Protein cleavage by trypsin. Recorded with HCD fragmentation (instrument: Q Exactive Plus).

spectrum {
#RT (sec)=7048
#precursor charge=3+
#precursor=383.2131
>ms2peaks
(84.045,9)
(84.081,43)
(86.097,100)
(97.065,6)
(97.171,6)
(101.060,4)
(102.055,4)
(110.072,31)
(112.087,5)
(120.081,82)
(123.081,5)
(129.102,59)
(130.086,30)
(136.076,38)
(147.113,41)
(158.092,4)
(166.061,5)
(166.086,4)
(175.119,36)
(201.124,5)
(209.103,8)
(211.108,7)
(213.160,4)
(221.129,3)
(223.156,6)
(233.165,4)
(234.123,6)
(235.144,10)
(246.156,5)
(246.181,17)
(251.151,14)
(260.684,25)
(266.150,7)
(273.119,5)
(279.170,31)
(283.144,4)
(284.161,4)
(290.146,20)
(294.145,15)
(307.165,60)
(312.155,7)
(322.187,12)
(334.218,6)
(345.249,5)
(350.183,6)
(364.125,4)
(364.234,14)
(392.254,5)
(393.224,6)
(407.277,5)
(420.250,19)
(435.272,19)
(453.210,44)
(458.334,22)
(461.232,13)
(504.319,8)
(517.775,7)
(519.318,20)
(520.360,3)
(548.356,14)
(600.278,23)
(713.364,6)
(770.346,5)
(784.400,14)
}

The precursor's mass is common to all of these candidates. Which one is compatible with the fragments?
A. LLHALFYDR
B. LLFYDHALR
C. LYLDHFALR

A, LLHALFYDR. Matches (b and y ions) = 11 for A, 3 for B and 3 for C.

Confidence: near certain
Peak labels:
- imm(L/I), 86.097
- imm(H), 110.072
- imm(R-NH3), 112.087
- imm(F), 120.081
- imm(Y), 136.076
- y1-NH3, 158.092
- y1, 175.119
- int. HA, 209.103
- int. LH-CO, 223.156
- int. LH, 251.151
- y2-NH3, 273.119
- y2, 290.146
- int. LHA, 322.187
- b3, 364.234
- a4, 407.277
- b4, 435.272
- y3, 453.210
- y7++, 461.232
- y8++, 517.775
- a5, 520.360
- b5, 548.356
- y4, 600.278
- y5, 713.364
- y6, 784.400